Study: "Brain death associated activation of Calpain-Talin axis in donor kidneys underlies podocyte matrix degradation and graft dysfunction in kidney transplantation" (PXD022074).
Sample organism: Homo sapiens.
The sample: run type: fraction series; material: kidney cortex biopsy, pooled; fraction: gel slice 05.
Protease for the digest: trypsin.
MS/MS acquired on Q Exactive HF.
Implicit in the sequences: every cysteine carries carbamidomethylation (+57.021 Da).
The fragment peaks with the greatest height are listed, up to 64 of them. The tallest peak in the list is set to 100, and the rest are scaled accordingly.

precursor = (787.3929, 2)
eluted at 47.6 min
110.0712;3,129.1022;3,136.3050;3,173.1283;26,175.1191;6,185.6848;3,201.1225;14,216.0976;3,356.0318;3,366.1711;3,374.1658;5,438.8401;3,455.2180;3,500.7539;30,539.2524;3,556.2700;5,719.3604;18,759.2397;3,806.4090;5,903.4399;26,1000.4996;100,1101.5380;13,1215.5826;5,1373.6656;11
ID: TVGTNTPPSPGFGWR
Est. probability: 99%
Other candidates: none
PTMs: none
Molecular formula: C71H104N20O21
Mass error: +1.8 ppm
Matched intensity: 91%
Backbone bonds with an ion: 8 of 14
Organism: Homo sapiens
Ions assigned: a2+ = 173.1283 | y1+ = 175.1191 | b2+ = 201.1225 | TN internal = 216.0976 | GTNT internal = 374.1658 | b5-H2O+ = 455.2180 | y9++ = 500.7539 | b6-H2O+ = 556.2700 | y6+ = 719.3604 | y7+ = 806.4090 | y8+ = 903.4399 | y9+ = 1000.4996 | y10+ = 1101.5380 | y11+ = 1215.5826 | y13+ = 1373.6656